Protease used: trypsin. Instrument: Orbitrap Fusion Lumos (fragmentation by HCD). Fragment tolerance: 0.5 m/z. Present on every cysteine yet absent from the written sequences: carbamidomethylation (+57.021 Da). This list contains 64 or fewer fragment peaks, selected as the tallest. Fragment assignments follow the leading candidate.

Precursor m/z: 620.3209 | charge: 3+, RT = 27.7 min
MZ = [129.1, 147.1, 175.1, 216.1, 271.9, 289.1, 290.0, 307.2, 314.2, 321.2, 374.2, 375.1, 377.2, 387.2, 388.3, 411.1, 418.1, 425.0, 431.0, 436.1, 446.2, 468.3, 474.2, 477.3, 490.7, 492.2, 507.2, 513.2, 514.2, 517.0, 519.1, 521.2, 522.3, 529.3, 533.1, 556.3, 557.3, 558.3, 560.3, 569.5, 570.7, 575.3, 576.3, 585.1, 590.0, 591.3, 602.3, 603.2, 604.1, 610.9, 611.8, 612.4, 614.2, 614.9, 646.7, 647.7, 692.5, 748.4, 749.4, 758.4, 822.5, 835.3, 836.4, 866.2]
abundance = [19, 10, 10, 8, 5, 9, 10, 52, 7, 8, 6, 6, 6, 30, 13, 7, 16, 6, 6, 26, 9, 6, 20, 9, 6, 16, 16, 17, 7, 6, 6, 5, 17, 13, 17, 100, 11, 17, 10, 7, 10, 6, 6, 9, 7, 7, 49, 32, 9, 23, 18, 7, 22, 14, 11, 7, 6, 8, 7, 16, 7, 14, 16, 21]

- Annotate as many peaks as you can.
  556.3 is b11²⁺, 436.1 is y4, 614.2 is precursor-H2O³⁺, 866.2 is y18²⁺, 513.2 is b10²⁺, 533.1 is y5, 418.1 is y9²⁺ or y4-H2O, 758.4 is y16²⁺, 835.3 is y9, 147.1 is y1, 585.1 is b12²⁺, 477.3 is b9²⁺, 321.2 is y3, 748.4 is y8, 822.5 is y17²⁺, 569.5 is b5

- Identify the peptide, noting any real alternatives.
  1. KSKPKPASEASGSAPDSSK [99%]